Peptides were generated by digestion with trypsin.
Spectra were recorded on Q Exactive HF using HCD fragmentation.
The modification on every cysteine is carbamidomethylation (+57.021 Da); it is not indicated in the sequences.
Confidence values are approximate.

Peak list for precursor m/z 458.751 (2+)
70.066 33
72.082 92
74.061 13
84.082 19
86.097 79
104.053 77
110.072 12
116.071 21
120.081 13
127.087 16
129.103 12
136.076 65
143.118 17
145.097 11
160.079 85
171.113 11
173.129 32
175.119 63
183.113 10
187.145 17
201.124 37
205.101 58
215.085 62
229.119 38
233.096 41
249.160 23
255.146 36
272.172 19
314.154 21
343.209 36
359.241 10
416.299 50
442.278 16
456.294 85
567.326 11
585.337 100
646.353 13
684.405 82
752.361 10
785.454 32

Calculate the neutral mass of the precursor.
The calculation (m/z − 1.00728) × 2 returns 915.487 Da.

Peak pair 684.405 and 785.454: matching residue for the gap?
The match is threonine (T): gap 101.049, residue mass 101.048.

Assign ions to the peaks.
* 175.119 = y1 +R
* 272.172 = y2 +P
* 343.209 = y3 +A
* 456.294 = y4 +I
* 585.337 = y5 +E
* 684.405 = y6 +V
* 785.454 = y7 +T
* 233.096 = b2 +MT
* 255.146 = y2-NH3
* 567.326 = y5-H2O
* 215.085 = b2-H2O
* 314.154 = b3-H2O
* 205.101 = a2
* 173.129 = internal TV-CO
* 183.113 = internal TV-H2O
* 201.124 = internal TV
* 229.119 = internal VE
* 70.066 = P immonium
* 72.082 = V immonium
* 74.061 = T immonium
* 86.097 = L/I immonium
* 104.053 = M immonium

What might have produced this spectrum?
MTVEIAPR, 99%

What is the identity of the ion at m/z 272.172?
Assignment for m/z 272.172: y2, i.e. the last 2 residues (PR), charge 1+.

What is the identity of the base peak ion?
At m/z 585.337 the ion is y5, which denotes the last 5 residues (EIAPR), charge 1+.

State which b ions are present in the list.
b2.

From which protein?
Glucoamylase (NITINOP_0669, A0A0S4KMG9), residues 135 to 142.